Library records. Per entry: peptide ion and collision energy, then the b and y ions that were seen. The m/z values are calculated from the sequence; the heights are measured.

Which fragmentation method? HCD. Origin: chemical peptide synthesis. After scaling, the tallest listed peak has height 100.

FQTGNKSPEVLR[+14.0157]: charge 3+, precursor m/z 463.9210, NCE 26
189.135 / 3 <y1>
276.134 / 23 <b2>
302.219 / 3 <y2>
314.195 / 21 <y5 2+>
357.711 / 4 <y6 2+>
377.182 / 3 <b3>
382.190 / 1 <b7 2+>
401.287 / 8 <y3>
421.758 / 3 <y7 2+>
478.780 / 3 <y8 2+>
507.291 / 12 <y9 2+>
530.330 / 6 <y4>
557.814 / 100 <y10 2+>
621.844 / 8 <y11 2+>
627.382 / 39 <y5>
676.341 / 1 <b6>
714.414 / 17 <y6>
763.373 / 3 <b7>
842.509 / 2 <y7>

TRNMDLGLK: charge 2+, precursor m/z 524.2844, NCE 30
147.113 / 48 <y1>
258.156 / 3 <b2>
260.197 / 14 <y2>
309.637 / 2 <b5 2+>
317.218 / 15 <y3>
372.199 / 1 <b3>
394.690 / 4 <b7 2+>
430.302 / 62 <y4>
503.239 / 1 <b4>
545.329 / 1 <y5>
618.266 / 100 <b5>
676.370 / 1 <y6>
731.350 / 9 <b6>
788.372 / 71 <b7>
790.413 / 8 <y7>
901.456 / 45 <b8>

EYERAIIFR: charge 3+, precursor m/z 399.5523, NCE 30
175.119 / 34 <y1>
218.139 / 3 <y3 2+>
322.187 / 47 <y2>
388.250 / 29 <y6 2+>
435.271 / 100 <y3>
452.772 / 36 <y7 2+>
534.303 / 17 <y8 2+>
548.355 / 10 <y4>
619.393 / 8 <y5>
649.294 / 2 <b5>

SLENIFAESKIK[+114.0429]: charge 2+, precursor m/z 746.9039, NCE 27
201.123 / 16 <b2>
261.156 / 21 <y1>
330.166 / 8 <b3>
374.240 / 11 <y2>
444.209 / 28 <b4>
502.335 / 9 <y3>
557.293 / 28 <b5>
582.325 / 1 <y9 2+>
589.367 / 22 <y4>
646.846 / 4 <y10 2+>
704.361 / 5 <b6>
718.409 / 25 <y5>
775.398 / 3 <b7>
789.446 / 46 <y6>
904.441 / 3 <b8>
936.515 / 100 <y7>
991.473 / 1 <b9>
1049.599 / 12 <y8>
1119.568 / 2 <b10>
1163.642 / 10 <y9>
1232.652 / 9 <b11>
1292.684 / 5 <y10>

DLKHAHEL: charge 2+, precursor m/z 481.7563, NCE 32
132.102 / 14 <y1>
229.118 / 14 <b2>
261.145 / 9 <y2>
303.653 / 12 <y5 2+>
351.688 / 32 <b6 2+>
357.213 / 3 <b3>
367.701 / 65 <y6 2+>
398.203 / 81 <y3>
416.209 / 78 <b7 2+>
424.243 / 57 <y7 2+>
469.241 / 38 <y4>
494.272 / 6 <b4>
565.309 / 25 <b5>
606.299 / 100 <y5>
702.368 / 33 <b6>
734.394 / 65 <y6>
831.411 / 4 <b7>

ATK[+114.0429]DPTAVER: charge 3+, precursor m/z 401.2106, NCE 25
173.092 / 10 <b2>
175.119 / 22 <y1>
202.119 / 9 <y3 2+>
237.637 / 5 <y4 2+>
304.162 / 25 <y2>
336.687 / 9 <y6 2+>
403.230 / 52 <y3>
415.230 / 4 <b3>
474.267 / 100 <y4>
515.270 / 12 <y8 2+>
530.257 / 16 <b4>
565.794 / 7 <y9 2+>
575.315 / 20 <y5>
672.367 / 27 <y6>
728.357 / 5 <b6>
787.394 / 8 <y7>
799.394 / 4 <b7>

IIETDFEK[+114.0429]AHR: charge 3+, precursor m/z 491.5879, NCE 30
175.119 / 18 <y1>
227.175 / 18 <b2>
312.178 / 17 <y2>
313.180 / 6 <y4 2+>
356.218 / 2 <b3>
377.701 / 3 <y5 2+>
383.215 / 23 <y3>
451.236 / 26 <y6 2+>
508.749 / 20 <y7 2+>
559.273 / 48 <y8 2+>
623.794 / 100 <y9 2+>
625.353 / 26 <y4>
680.336 / 54 <y10 2+>
754.395 / 22 <y5>
901.464 / 15 <y6>
1016.491 / 18 <y7>
1117.538 / 11 <y8>
1246.581 / 1 <y9>

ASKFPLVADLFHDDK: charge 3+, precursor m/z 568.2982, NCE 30
147.113 / 20 <y1>
159.076 / 12 <b2>
257.616 / 2 <y4 2+>
262.140 / 37 <y2>
266.150 / 5 <b5 2+>
287.171 / 20 <b3>
322.692 / 5 <b6 2+>
331.151 / 11 <y5 2+>
372.226 / 7 <b7 2+>
377.167 / 21 <y3>
387.693 / 16 <y6 2+>
407.745 / 3 <b8 2+>
434.240 / 59 <b4>
445.206 / 13 <y7 2+>
465.258 / 11 <b9 2+>
480.725 / 28 <y8 2+>
514.226 / 50 <y4>
530.259 / 12 <y9 2+>
531.293 / 18 <b5>
586.801 / 6 <y10 2+>
635.327 / 94 <y11 2+>
644.377 / 70 <b6>
661.294 / 60 <y5>
708.862 / 49 <y12 2+>
721.377 / 10 <b13 2+>
743.445 / 21 <b7>
772.909 / 15 <y13 2+>
774.378 / 35 <y6>
778.891 / 2 <b14 2+>
816.425 / 5 <y14 2+>
889.405 / 52 <y7>
929.509 / 19 <b9>
960.442 / 100 <y8>
1059.510 / 45 <y9>
1172.595 / 13 <y10>
1269.647 / 8 <y11>

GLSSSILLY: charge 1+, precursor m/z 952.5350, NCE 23
295.165 / 2 <y2>
345.177 / 1 <b4>
408.249 / 3 <y3>
432.209 / 6 <b5>
521.333 / 6 <y4>
545.293 / 43 <b6>
608.365 / 2 <y5>
658.377 / 100 <b7>
695.397 / 1 <y6>
771.461 / 98 <b8>
782.429 / 3 <y7>

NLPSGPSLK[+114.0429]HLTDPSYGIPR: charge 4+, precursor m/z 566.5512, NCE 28
175.119 / 1 <y1>
228.134 / 19 <b2>
272.172 / 10 <y2>
303.174 / 3 <y5 2+>
325.187 / 2 <b3>
385.256 / 2 <y3>
395.216 / 8 <y7 2+>
442.277 / 28 <y4>
598.988 / 3 <y15 3+>
605.341 / 20 <y5>
617.995 / 4 <y16 3+>
628.325 / 3 <y11 2+>
629.849 / 2 <b11 2+>
647.006 / 4 <y17 3+>
679.357 / 100 <y18 3+>
692.373 / 5 <y6>
749.394 / 3 <y12 2+>
789.425 / 28 <y7>
897.979 / 4 <y15 2+>
904.452 / 6 <y8>
926.489 / 12 <y16 2+>
970.005 / 10 <y17 2+>
1005.500 / 9 <y9>
1118.584 / 3 <y10>
1255.643 / 2 <y11>

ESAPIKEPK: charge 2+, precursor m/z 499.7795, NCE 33
147.113 / 15 <y1>
217.082 / 14 <b2>
244.166 / 100 <y2>
288.119 / 4 <b3>
356.224 / 85 <y6 2+>
373.208 / 8 <y3>
391.742 / 26 <y7 2+>
435.258 / 14 <y8 2+>
498.256 / 2 <b5>
501.303 / 24 <y4>
614.387 / 12 <y5>
626.351 / 4 <b6>
711.440 / 93 <y6>
755.393 / 17 <b7>
782.477 / 17 <y7>
852.446 / 4 <b8>
869.509 / 6 <y8>